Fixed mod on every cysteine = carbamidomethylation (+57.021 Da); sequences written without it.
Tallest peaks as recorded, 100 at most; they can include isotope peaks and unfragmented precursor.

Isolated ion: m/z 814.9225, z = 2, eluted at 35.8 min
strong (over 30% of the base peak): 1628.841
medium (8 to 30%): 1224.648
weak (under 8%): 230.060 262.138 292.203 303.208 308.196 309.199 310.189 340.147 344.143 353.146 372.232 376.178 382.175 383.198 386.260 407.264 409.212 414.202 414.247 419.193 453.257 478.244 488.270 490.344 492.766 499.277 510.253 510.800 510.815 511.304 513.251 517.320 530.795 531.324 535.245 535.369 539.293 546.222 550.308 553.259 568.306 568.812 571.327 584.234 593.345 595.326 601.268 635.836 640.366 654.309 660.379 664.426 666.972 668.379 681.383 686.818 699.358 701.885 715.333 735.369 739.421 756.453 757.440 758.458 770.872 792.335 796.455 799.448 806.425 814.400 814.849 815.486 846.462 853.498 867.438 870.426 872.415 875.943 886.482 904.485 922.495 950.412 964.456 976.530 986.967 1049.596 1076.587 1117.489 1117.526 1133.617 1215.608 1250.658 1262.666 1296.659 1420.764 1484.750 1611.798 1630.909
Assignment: SIGRPFVFATGYADK
Probability: 90%
Modifications: none; Mass error: -3.3 ppm; Matched intensity: 58%; Backbone bonds with an ion: 9 of 14; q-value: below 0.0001; From protein: histidine kinase (CCNA_03675, A0A0H3CCT3); Residues: 567-581; Taxon: Caulobacter vibrioides; Residues whose order the peaks leave open: S1-R4, F6-V7, D14-K15
Peaks accounted for: 262.138 (y2) | 414.247 (b4) | 488.270 (b9^2) | 511.304 (b5) | 535.245 (y5-H2O) | 553.259 (y5) | 640.366 (b6-H2O) | 654.309 (y6) | 739.421 (b7-H2O) | 757.440 (b7) | 806.425 (precursor-NH3^2) | 872.415 (y8) | 886.482 (b8-H2O) | 904.485 (b8) | 1076.587 (b10) | 1133.617 (b11) | 1215.608 (y11) | 1296.659 (b12) | 1628.841 (precursor)

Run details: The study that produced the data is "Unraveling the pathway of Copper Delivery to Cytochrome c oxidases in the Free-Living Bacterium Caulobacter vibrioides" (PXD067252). Organism of origin: Caulobacter vibrioides NA1000. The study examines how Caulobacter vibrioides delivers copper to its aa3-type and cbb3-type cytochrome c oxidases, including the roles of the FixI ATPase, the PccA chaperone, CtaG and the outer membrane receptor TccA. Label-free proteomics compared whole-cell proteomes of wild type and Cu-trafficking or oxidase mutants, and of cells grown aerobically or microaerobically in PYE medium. The digestion used trypsin. Measured on timsTOF Pro.